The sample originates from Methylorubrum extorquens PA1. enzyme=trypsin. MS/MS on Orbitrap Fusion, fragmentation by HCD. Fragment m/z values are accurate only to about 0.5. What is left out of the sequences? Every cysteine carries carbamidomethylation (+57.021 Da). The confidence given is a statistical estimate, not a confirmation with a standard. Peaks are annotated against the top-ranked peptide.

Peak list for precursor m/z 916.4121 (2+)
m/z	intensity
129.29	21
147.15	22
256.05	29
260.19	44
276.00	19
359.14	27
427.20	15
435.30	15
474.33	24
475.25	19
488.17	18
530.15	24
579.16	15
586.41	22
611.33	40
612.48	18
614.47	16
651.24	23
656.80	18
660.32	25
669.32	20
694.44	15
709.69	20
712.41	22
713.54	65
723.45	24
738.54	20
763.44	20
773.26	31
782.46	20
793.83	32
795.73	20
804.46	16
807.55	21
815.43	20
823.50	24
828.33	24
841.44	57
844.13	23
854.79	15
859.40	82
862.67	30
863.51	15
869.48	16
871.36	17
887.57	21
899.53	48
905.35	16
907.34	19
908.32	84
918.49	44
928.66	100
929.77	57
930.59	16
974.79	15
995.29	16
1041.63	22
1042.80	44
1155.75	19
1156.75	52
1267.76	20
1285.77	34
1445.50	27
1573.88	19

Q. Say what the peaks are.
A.
ion	m/z
y1	147.15
y2	260.19
y3	359.14
y4	474.33
y5	611.33
y6	712.41
y7	841.44
y8	928.66
y9	1041.63
y6-H2O	694.44
y7-H2O	823.50
b3-H2O	256.05
b5-H2O	530.15
b6-NH3	660.32
b7-H2O	773.26
precursor-H2O²⁺	907.34
precursor-NH3²⁺	908.32
y5 M+1	612.48
y8 M+1	929.77

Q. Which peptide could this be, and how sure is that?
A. DGTNCENLSETHDVIK
Confidence in the match: 0.99

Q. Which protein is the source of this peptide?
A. Maltokinase (treS, A0A1S1P8L9), residues 214 to 229.

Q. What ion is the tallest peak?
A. mz=928.66; ion=y8; description=the last 8 residues (SETHDVIK), charge 1+

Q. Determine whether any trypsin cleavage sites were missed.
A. Count: 0.